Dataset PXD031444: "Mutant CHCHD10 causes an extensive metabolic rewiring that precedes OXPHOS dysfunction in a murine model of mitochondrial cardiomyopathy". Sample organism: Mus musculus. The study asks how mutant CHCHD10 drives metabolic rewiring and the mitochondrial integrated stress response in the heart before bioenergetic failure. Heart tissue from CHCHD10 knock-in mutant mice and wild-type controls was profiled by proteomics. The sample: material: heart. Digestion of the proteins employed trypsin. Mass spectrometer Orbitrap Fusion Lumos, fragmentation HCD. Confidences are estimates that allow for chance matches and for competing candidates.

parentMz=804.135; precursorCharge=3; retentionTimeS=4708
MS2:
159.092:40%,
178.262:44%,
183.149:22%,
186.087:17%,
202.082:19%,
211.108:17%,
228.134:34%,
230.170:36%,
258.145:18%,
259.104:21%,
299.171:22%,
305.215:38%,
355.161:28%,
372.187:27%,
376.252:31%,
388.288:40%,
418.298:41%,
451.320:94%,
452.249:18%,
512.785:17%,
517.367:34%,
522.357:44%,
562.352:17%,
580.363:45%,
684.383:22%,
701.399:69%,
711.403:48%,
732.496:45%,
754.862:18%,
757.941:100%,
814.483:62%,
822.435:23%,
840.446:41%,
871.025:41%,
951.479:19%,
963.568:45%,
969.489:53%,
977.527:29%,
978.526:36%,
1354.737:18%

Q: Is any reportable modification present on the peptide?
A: Yes, specifically a TMTpro tag on K11 and a TMTpro tag on K16.

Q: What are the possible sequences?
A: LNSGLGQLILK(tmtpro)EEMEK(tmtpro) - 0.99

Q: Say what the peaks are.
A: 451.320 = y1, 580.363 = y2, 711.403 = y3, 840.446 = y4, 969.489 = y5, 701.399 = y6^2, 757.941 = y7^2, 814.483 = y8^2, 871.025 = y9^2, 963.568 = y11^2, 228.134 = b2, 372.187 = b4, 562.352 = y2-H2O, 822.435 = y4-H2O, 951.479 = y5-H2O, 211.108 = b2-NH3, 355.161 = b4-NH3, 186.087 = GQ internal, 202.082 = NS internal, 258.145 = SGL internal, 259.104 = NSG internal, 299.171 = LGQ internal, 305.215 = intact tag